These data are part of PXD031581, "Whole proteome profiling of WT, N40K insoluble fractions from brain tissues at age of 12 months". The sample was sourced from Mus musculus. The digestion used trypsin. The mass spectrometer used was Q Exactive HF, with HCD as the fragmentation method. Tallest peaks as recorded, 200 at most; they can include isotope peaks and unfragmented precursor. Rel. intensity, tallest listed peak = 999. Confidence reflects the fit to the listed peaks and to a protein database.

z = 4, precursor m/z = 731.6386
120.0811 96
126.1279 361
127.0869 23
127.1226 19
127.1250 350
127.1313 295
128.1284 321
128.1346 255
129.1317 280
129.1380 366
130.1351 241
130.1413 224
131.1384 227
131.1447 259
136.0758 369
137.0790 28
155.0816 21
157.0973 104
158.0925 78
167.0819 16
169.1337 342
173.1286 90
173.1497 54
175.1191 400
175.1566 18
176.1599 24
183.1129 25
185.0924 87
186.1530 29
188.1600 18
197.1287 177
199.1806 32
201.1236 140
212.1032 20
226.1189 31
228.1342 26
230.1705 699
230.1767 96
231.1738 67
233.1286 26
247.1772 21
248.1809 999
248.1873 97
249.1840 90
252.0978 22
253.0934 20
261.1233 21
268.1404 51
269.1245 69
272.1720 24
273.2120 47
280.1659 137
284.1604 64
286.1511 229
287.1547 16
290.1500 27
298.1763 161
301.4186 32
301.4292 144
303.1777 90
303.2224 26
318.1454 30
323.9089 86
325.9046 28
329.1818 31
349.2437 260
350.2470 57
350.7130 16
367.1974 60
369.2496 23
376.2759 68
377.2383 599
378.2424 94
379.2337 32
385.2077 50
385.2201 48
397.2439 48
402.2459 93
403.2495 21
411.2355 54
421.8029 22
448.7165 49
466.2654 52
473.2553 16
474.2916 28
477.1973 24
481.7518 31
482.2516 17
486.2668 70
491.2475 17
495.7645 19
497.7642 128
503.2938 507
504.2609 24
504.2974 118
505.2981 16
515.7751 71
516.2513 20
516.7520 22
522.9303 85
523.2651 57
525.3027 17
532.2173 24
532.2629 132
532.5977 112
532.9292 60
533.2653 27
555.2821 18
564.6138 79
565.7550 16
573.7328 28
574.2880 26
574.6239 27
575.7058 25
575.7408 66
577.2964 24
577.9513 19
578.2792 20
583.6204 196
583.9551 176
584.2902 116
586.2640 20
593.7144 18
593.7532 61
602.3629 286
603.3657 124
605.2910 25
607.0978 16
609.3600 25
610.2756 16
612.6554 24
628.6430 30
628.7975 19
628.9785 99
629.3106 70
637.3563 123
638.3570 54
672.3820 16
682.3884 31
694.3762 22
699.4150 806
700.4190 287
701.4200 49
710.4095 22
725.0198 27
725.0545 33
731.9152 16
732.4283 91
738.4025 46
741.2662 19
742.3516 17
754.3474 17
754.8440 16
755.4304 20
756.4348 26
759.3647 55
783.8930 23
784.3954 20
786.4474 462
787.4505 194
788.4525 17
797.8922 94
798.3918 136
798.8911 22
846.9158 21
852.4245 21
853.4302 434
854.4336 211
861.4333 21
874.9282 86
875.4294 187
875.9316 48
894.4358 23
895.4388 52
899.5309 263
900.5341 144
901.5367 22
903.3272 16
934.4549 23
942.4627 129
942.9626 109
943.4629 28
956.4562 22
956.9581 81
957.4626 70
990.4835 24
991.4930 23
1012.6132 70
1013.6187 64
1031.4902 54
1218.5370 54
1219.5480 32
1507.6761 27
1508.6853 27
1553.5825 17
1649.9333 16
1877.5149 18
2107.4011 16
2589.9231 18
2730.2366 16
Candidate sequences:
  TK[TMT6plex]FPYTDHC[Carbamidomethyl]TNPGYLLSPVTVQR [very likely, 90%]
Mods: a TMT 6/10/11-plex tag on K2 and carbamidomethylation on C9; Calculated mass: 2922.4901 Da; Bonds covered: 9 of 22; Protein match: Phosphatidylinositol 4-phosphate 3-kinase C2 domain-containing subunit alpha (Pik3c2a, Q61194); Protein positions: 394-416; Taxon: Mus musculus; Order taken from the database: T1-Y14
Peak annotations:
immonium F 120.08
reporter 126.13
reporter 127.12
reporter 127.13
reporter 127.13
reporter 128.13
reporter 128.13
reporter 129.13
reporter 129.14
reporter 130.14
reporter 130.14
reporter 131.14
reporter 131.14
immonium Y 136.08
immonium Y M+1 137.08
y1-NH3 158.09
y1 175.12
intact tag 230.17
intact tag M+1 231.17
internal-NPG 269.12
internal-LSP-H2O 280.17
internal-SPV 284.16
y2-NH3 286.15
y2-NH3 M+1 287.15
internal-LSP 298.18
y2 303.18
internal-PGY 318.15
internal-TVQ 329.18
internal-SPVT 385.21
y3-NH3 385.22
internal-LSPV 397.24
y3 402.25
y3 M+1 403.25
internal-PYTD 477.20
y4-NH3 486.27
y4 503.29
y4 M+1 504.30
y4 M+2 505.30
internal-PVTVQ 525.30
y5 602.36
y5 M+1 603.37
y6-NH3 682.39
y6 699.42
y6 M+1 700.42
y6 M+2 701.42
y7 786.45
y7 M+1 787.45
y7 M+2 788.45
y8 899.53
y8 M+1 900.53
y8 M+2 901.54
b14²⁺ 956.46
y9 1012.61
y9 M+1 1013.62